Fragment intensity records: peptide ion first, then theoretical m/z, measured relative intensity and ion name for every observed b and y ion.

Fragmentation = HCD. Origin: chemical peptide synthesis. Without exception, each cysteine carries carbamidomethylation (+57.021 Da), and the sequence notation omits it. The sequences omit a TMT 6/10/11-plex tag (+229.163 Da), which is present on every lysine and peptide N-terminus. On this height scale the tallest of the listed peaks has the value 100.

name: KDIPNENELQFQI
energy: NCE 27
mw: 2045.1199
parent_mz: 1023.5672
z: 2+
mass: [260.160,407.229,535.287,578.342,587.428,635.364,648.372,699.885,702.455,756.427,815.539,820.456,893.991,958.020,1026.635,1155.677,1231.595,1269.720,1344.679,1398.763,1511.847,1639.906,1786.974]
intensity: [7,7,5,3,2,3,2,21,17,30,20,100,52,53,2,3,5,2,3,5,7,4,1]
ann: ["y2","y3","y4","b6++","b1","b7++","y5","b8++","b2","b9++","b3","b10++","b11++","b12++","b5","b6","y10","b7","y11","b8","b9","b10","b11"]

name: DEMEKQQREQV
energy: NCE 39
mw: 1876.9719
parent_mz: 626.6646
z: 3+
mass: [118.086,246.145,345.197,474.240,531.289,546.294,572.835,610.323,637.357,659.347,674.353,702.877,734.323,767.398,787.406]
intensity: [10,9,100,81,19,93,31,89,7,15,60,25,41,52,18]
ann: ["y1","y2","b1","b2","y4","b5++","y7++","b6++","y8++","y5","b7++","y9++","b4","y10++","y6"]

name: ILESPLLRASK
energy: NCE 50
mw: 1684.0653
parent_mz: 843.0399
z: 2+
mass: [343.254,376.276,456.338,463.308,534.345,585.381,672.413,690.446,769.466,803.530,882.550,995.634,1013.667,1100.699,1342.826]
intensity: [100,30,45,37,27,49,32,4,8,2,11,4,5,6,3]
ann: ["b1","y1","b2","y2","y3","b3","b4","y4","b5","y5","b6","b7","y7","y8","y10"]

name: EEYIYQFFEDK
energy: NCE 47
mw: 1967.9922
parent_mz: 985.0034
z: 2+
mass: [359.213,376.276,488.255,491.303,620.345,651.319,764.403,767.414,914.482,927.466,1055.525]
intensity: [64,40,100,7,3,49,16,3,2,5,2]
ann: ["b1","y1","b2","y2","y3","b3","b4","y4","y5","b5","b6"]

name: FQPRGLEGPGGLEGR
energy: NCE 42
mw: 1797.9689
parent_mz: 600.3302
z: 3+
mass: [175.119,181.095,232.140,343.185,361.183,371.696,377.239,379.729,408.240,464.782,474.267,505.297,529.303,531.289,557.814,588.310,599.320,602.350,606.340,634.851,647.847,663.362,685.363,711.876,719.904,742.384,784.425,812.936,871.427,984.511,1041.532,1114.621,1325.716]
intensity: [40,1,100,13,9,1,32,14,5,4,4,52,17,10,19,21,1,2,2,8,7,31,14,3,5,31,5,3,9,3,10,1,2]
ann: ["y1","y3++","y2","y7++","y3","y8++","b1","b4++","b5++","b6++","y4","b2","b7++","y5","b8++","y6","y12++","b3","b9++","b10++","y13++","b11++","y7","y14++","b12++","y8","b13++","b14++","y9","y10","y11","b8","b11"]

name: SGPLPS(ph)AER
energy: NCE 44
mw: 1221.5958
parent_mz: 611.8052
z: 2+
mass: [175.119,304.162,317.202,374.224,375.199,471.276,584.361]
intensity: [100,5,36,52,7,19,78]
ann: ["y1","y2","b1","b2","y3","b3","b4"]

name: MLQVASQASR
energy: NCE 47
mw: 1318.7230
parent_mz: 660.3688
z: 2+
mass: [175.119,262.151,361.211,461.247,474.295,548.279,602.353,619.316,701.422,718.384,772.459,846.443,859.491,959.527]
intensity: [71,9,72,5,55,9,100,13,31,8,15,6,5,10]
ann: ["y1","y2","b1","y4","b2","y5","b3","y6","b4","y7","b5","y8","b6","y9"]

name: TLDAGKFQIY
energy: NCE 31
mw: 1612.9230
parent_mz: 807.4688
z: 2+
mass: [182.081,331.218,444.302,522.826,559.329,596.361,630.366,660.390,687.387,716.932,927.550,984.572,1044.645,1055.609,1170.636,1191.714,1283.720]
intensity: [2,20,12,16,65,20,8,100,4,58,2,6,2,26,8,2,7]
ann: ["y1","b1","b2","b6++","b3","b7++","b4","b8++","b5","b9++","y5","y6","b6","y7","y8","b7","y9"]

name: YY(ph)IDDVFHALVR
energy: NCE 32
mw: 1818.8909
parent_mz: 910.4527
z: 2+
mass: [175.119,274.187,387.271,393.234,458.309,595.367,636.263,681.802,717.321,742.436,773.863,823.397,841.504,864.374,956.531,979.401,1071.558,1078.470,1184.642,1225.538,1427.672]
intensity: [100,16,26,49,39,23,25,62,58,30,42,23,93,67,92,89,18,37,23,35,17]
ann: ["y1","y2","y3","b1","y4","y5","b2","b8++","b9++","y6","b10++","b11++","y7","b4","y8","b5","y9","b6","y10","b7","y11"]

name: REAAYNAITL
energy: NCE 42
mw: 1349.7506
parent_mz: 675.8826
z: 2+
mass: [132.102,233.150,386.271,410.729,467.751,503.269,515.314,531.314,559.811,586.351,657.388,820.451,934.494,1005.531]
intensity: [5,14,3,11,100,28,1,1,3,1,4,8,21,12]
ann: ["y1","y2","b1","b5++","b6++","b7++","b2","y5","b8++","b3","b4","b5","b6","b7"]

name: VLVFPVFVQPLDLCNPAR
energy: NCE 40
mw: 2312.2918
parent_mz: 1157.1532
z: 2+
mass: [175.119,329.239,343.209,442.323,457.252,541.391,617.282,688.460,730.366,785.512,845.393,884.581,958.477,1031.649,1055.530,1130.718,1183.589,1258.776,1282.657,1429.726,1528.794,1625.847,1772.915,1871.984,1985.068]
intensity: [9,69,11,100,4,73,3,30,63,2,4,7,1,5,18,3,5,2,7,9,4,42,17,6,5]
ann: ["y1","b1","y3","b2","y4","b3","y5","b4","y6","b5","y7","b6","y8","b7","y9","b8","y10","b9","y11","y12","y13","y14","y15","y16","y17"]

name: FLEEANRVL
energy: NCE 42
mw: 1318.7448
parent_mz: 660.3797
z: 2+
mass: [132.102,231.170,377.239,387.271,490.323,501.314,545.298,572.352,594.832,619.365,701.394,748.408,819.445,830.437,933.488,943.521]
intensity: [9,29,100,16,57,9,39,47,3,83,32,81,36,23,25,24]
ann: ["y1","y2","b1","y3","b2","y4","b7++","y5","b8++","b3","y6","b4","b5","y7","b6","y8"]

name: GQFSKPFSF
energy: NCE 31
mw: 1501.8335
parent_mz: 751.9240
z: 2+
mass: [166.086,253.118,287.192,400.187,415.250,497.239,503.808,552.334,562.319,625.869,649.351,669.385,854.497,941.529,1006.609,1088.598,1216.656]
intensity: [2,2,14,2,22,16,100,8,20,61,21,61,18,26,22,22,8]
ann: ["y1","y2","b1","y3","b2","y4","b5++","b6++","b3","b7++","b4","b8++","y5","y6","b5","y7","y8"]

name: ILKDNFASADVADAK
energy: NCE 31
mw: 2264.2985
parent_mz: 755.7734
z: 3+
mass: [343.254,376.276,407.302,447.313,456.338,464.815,521.837,562.340,595.371,630.889,633.377,674.405,709.924,732.445,767.438,816.972,847.472,852.490,905.491,910.004,918.509,928.623,945.522,962.033,1005.541,1042.666,1076.578,1189.734,1223.647,1260.772,1337.690,1452.717,1533.868]
intensity: [15,17,7,85,5,81,18,32,34,52,51,34,24,35,100,40,21,20,4,50,13,3,6,13,21,2,11,2,3,2,11,2,2]
ann: ["b1","y1","b3++","y2","b2","b4++","b5++","y3","b6++","b7++","y4","b8++","b9++","y5","b10++","b11++","y6","b12++","y13++","b13++","y7","b4","b14++","y14++","y8","b5","y9","b6","y10","b7","y11","y12","b10"]